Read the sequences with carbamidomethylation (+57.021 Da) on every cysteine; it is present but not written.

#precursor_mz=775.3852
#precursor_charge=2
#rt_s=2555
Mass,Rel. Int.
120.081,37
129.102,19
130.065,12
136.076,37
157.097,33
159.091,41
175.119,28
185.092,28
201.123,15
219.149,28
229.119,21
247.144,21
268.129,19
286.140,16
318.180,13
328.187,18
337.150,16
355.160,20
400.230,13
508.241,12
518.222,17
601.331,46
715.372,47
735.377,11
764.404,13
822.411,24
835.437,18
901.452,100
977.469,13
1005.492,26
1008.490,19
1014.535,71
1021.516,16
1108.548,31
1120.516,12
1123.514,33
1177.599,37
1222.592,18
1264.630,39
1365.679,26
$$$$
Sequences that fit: {"SPTSYLWNPLSER": 0.99}
Modifications: none
Elemental formula: C70H104N18O22
Mass error: -0.9 ppm
Matched intensity: 58%
Backbone bonds with an ion: 8 of 12
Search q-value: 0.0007
Order not shown by the fragments: S1-P2, P9-E12
Marked peaks:
- y1, 175.12
- y5, 601.33
- y6, 715.37
- y7, 901.45
- y8, 1014.54
- y9, 1177.60
- y10, 1264.63
- y11, 1365.68
- b2, 185.09
- b3, 286.14
- b3-H2O, 268.13
- b4-H2O, 355.16
- b5-H2O, 518.22
- a2, 157.10
- int. LS, 201.12
- immonium Y, 136.08
- immonium W, 159.09

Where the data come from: Protease for the digest: trypsin. Run on Q Exactive HF, fragmented with HCD.